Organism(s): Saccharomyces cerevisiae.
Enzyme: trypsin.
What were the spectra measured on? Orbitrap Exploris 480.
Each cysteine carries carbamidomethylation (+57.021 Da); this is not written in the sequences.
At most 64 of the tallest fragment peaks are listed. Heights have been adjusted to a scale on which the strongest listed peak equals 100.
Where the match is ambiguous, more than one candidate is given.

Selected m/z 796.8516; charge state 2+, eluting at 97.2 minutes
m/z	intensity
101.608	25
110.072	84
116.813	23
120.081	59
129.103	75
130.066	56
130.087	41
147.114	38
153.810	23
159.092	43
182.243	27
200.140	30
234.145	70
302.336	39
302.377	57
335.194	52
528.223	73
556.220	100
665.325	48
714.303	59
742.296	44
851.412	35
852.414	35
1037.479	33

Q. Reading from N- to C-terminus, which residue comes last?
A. That is lysine (K).

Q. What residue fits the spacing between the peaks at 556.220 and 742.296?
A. Gap: 186.076 | Match: tryptophan (W) | Residue mass: 186.079

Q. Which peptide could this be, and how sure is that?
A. {"[Gln->pyro-Glu]-QYGSHWWSGWTSK": 0.99}

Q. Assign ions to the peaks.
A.
110.072	imm. H
129.103	y1-H2O
130.087	y1-NH3
147.114	y1
159.092	imm. W
234.145	y2
335.194	y3
528.223	a5
556.220	b5
665.325	y6
714.303	a6
742.296	b6
851.412	y7
852.414	y7 M+1
1037.479	y8

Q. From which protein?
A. Mitochondrial outer membrane protein OM45 (OM45, P16547), residues 334 to 346.

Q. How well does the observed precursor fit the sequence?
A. The calculated m/z is 796.8495, so the error is +2.6 ppm.

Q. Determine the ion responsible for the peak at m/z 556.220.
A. The ion observed at m/z 556.220 is b5. It represents the first 5 residues (QYGSH), charge 1+.